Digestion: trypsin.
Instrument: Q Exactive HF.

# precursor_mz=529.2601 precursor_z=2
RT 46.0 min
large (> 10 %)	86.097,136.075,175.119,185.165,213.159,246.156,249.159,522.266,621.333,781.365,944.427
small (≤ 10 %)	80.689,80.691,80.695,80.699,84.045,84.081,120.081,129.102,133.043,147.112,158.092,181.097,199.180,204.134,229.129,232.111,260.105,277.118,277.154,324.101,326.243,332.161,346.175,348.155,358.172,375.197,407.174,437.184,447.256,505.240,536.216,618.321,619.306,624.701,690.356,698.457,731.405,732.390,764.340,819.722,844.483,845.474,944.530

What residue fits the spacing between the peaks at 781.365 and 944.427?
The two peaks differ by 163.062; this matches tyrosine (Y), residue mass 163.063.

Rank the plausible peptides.
  IYC(cam)VFEAR (confidence 99%)

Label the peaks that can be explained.
mz,ion
84.045,immonium E-H2O
86.097,immonium L/I
120.081,immonium F
133.043,immonium C(cam)
136.075,immonium Y
158.092,y_1-NH3
175.119,y_1
229.129,y_2-NH3
232.111,internal C(cam)V-CO
246.156,y_2
249.159,a_2
260.105,internal C(cam)V
277.118,internal FE
277.154,b_2
324.101,internal YC(cam)
348.155,internal FEA
358.172,y_3-NH3
375.197,y_3
407.174,internal C(cam)VF
437.184,b_3
505.240,y_4-NH3
522.266,y_4
536.216,internal C(cam)VFE
621.333,y_5
764.340,y_6-NH3
781.365,y_6
944.427,y_7

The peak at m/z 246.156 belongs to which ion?
m/z 246.156 corresponds to y_2, i.e. the last 2 residues (AR), charge 1+.

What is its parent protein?
Basement membrane-specific heparan sulfate proteoglycan core protein (A0A5K4F322), residues 2271 to 2278; number of other genes with the same peptide: 1.

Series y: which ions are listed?
y1, y2, y3, y4, y5, y6 and y7.

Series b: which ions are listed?
b2 and b3.